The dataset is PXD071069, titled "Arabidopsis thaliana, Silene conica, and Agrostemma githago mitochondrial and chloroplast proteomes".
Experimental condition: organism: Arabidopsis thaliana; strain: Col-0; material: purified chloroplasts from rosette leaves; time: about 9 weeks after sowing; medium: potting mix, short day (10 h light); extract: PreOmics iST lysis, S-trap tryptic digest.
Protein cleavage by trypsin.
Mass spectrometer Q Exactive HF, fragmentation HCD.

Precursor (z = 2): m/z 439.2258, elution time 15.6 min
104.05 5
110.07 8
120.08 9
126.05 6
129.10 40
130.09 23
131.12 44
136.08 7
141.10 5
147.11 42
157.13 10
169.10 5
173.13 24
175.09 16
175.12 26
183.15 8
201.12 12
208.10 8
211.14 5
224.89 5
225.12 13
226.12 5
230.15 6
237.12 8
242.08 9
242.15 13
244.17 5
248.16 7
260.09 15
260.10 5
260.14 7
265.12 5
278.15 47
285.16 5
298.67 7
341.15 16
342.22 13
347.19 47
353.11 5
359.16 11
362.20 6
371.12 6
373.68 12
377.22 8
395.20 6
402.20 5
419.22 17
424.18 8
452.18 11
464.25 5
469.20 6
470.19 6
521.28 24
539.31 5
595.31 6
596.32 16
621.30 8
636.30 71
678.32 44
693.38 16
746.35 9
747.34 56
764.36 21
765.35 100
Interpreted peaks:
| m/z | ion |
|---|---|
| 147.11 | y1 +K |
| 278.15 | y2 +M |
| 377.22 | y3 +V |
| 464.25 | y4 +S |
| 521.28 | y5 +G |
| 636.30 | y6 +D |
| 764.36 | y7 +Q |
| 242.15 | b2 +LQ |
| 129.10 | y1-H2O |
| 130.09 | y1-NH3 |
| 260.14 | y2-H2O |
| 746.35 | y7-H2O |
| 747.34 | y7-NH3 |
| 373.68 | y7-H2O++ |
| 225.12 | b2-NH3 |
| 242.08 | int DGS-H2O |
| 260.09 | int DGS |
| 359.16 | int DGSV |
| 104.05 | imm M |
Candidates:
  LQDGSVMK (firm)
Molecular formula: C36H64N10O13S | Monoisotopic mass: 876.4375 Da | Matched intensity: 42% | Observed mass: 876.437 Da